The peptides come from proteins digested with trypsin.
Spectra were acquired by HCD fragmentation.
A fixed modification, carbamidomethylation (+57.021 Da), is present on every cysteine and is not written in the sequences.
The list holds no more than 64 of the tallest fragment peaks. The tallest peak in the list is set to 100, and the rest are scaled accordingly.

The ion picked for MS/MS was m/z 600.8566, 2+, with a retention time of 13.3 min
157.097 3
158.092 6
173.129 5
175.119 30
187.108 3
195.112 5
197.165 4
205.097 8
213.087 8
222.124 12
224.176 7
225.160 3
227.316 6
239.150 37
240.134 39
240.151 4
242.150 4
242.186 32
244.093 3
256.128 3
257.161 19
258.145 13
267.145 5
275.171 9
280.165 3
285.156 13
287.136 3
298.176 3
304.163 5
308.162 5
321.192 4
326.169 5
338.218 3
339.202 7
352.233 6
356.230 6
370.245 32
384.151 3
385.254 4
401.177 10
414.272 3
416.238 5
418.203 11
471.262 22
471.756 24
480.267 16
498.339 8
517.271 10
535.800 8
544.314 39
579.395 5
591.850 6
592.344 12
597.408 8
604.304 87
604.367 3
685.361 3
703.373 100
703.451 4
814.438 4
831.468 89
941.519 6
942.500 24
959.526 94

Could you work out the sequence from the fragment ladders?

The precursor at m/z 600.8566, charge 2+, has a neutral mass of 1199.699 Da.

With water plus a proton (19.018) as the starting point, the y ladder from the C-terminus reads:
y1 175.119: +156.101 = R
y2 304.163: +129.044 = E
y3 418.203: +114.040 = N
y4 517.271: +99.068 = V
y5 604.304: +87.033 = S
y6 703.373: +99.069 = V
y7 831.468: +128.095 = K
y8 959.526: +128.058 = Q
Delta (MH+ - last y): 241.18 = a mass that would fit K + L/I

b ions read from the N-terminal end; the starting point is a proton (1.007):
b2 242.186: +241.179 = a mass that would fit K + L/I
b3 370.245: +128.059 = Q
b4 498.339: +128.094 = K
b5 597.408: +99.069 = V

Combined: {241.179}QKVSVNER. These steps give only the mass of each gap.

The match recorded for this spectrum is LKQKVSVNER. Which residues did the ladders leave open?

Gap 241.179 -> LK (241.179)
Peptide mass: 1199.699 Da (calculated).

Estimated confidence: 0.99
Interpreted peaks:
158.09  y1-NH3
175.12  y1
187.11  internal-VS
224.18  b2-H2O
225.16  b2-NH3
242.19  b2
244.09  internal-NE
257.16  internal-KQ
287.14  y2-NH3
304.16  y2
352.23  b3-H2O
356.23  internal-QKV
370.25  b3
385.25  internal-KQK
401.18  y3-NH3
414.27  internal-KVSV
416.24  y7++
418.20  y3
471.26  y8-H2O++
471.76  y8-NH3++
480.27  y8++
498.34  b4
517.27  y4
535.80  y9-NH3++
544.31  y9++
579.40  b5-H2O
591.85  precursor-H2O++
592.34  precursor-NH3++
597.41  b5
604.30  y5
685.36  y6-H2O
703.37  y6
814.44  y7-NH3
831.47  y7
941.52  y8-H2O
942.50  y8-NH3
959.53  y8